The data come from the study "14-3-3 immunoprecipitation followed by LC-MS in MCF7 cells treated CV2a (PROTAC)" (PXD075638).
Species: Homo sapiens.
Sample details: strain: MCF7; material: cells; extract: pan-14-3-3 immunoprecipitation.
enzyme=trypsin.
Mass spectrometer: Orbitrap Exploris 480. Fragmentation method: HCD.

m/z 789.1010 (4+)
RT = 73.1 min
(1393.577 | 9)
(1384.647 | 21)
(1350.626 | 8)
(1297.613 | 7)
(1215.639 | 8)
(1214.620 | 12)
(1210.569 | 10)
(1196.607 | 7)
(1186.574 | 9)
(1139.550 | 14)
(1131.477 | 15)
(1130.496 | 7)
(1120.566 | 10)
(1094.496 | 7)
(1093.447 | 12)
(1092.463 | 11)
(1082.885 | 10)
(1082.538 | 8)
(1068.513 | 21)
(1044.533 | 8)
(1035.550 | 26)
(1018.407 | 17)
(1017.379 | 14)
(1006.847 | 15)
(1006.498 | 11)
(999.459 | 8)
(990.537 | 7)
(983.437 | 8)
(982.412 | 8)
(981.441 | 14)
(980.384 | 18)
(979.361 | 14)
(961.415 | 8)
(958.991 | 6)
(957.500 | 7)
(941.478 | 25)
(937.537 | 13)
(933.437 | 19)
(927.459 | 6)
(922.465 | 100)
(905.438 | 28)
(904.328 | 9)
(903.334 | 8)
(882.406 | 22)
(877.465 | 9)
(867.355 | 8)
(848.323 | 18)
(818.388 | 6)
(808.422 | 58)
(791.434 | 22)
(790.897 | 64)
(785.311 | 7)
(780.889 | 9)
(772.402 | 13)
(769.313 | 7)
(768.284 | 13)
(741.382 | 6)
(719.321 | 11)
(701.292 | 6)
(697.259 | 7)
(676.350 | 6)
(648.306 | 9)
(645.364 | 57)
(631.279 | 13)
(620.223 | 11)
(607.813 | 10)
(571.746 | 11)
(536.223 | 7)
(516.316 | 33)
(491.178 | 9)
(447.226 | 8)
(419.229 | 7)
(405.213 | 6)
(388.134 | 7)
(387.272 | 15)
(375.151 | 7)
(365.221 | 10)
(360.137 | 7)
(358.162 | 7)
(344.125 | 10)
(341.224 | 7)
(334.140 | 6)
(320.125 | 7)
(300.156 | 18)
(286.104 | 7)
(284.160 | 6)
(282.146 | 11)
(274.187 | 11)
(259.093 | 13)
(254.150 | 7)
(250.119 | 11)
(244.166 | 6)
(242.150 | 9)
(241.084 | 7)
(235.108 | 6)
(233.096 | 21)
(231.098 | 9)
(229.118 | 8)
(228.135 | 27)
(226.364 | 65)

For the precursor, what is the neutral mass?
Subtract 1.00728 from the m/z and multiply the result by 4: 3152.375 Da.

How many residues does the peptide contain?
Number of residues: 27.

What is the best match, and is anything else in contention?
MTEEEVEMLVAGHEDSNGC(+57.02)INYEELVR
Confidence in the match: firm

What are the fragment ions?
y2 +VR 274.187
y3 +L 387.272
y4 +E 516.316
y5 +E 645.364
y6 +Y 808.422
y7 +N 922.465
y8 +I 1035.550
y16^3 631.279
b2 +MT 233.096
b4 +EE 491.178
b5 +E 620.223
b7 +VE 848.323
b8 +M 979.361
b9 +L 1092.463
y7-NH3 905.438
b3-H2O 344.125
b6-H2O 701.292
a3 334.140
int. VAG 228.135
int. EEV 358.162
int. EEE 388.134